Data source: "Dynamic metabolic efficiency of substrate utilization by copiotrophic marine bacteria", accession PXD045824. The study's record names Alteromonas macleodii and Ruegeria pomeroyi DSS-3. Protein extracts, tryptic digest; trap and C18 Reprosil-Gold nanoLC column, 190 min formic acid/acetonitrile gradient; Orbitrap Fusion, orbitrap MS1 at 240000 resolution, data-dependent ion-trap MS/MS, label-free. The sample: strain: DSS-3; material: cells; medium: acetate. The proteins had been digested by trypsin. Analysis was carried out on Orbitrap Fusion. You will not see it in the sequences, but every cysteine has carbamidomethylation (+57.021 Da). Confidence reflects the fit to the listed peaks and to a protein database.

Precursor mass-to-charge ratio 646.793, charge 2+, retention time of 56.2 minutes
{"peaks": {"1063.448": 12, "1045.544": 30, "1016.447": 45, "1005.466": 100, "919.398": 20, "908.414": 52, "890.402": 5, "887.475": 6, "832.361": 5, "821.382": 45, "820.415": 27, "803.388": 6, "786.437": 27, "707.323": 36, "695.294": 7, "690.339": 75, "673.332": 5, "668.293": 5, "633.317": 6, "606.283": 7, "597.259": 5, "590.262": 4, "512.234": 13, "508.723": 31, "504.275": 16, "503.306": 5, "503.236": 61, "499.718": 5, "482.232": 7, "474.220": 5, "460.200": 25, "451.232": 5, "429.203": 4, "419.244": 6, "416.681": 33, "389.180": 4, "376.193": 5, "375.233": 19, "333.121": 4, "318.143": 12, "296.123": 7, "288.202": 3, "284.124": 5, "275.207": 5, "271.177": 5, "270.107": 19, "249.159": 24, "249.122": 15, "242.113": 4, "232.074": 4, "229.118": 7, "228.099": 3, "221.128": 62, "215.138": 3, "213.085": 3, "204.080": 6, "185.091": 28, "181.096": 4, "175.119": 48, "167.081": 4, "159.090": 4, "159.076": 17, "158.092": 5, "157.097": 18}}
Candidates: {"GTEPSMGEESIR": "very strong, 99%"}
Elemental formula: C51H85N15O22S
Calculated monoisotopic mass: 1291.5714 Da
Cleavages seen: 10 of 11
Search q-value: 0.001
Taxon: Ruegeria pomeroyi
Order taken from the database: G1-T2
Assignments: 1005.466 -> y9 | 690.339 -> y6 | 503.236 -> y9^2 | 908.414 -> y8 | 175.119 -> y1 | 821.382 -> y7 | 185.091 -> int. PS | 270.107 -> b3-18 | 375.233 -> y3 | 157.097 -> int. PS-28 | 159.076 -> b2 | 504.275 -> y4 | 633.317 -> y5 | 158.092 -> y1-17 | 890.402 -> y8-18 | 271.177 -> y2-17 | 167.081 -> int. PS-18 | 288.202 -> y2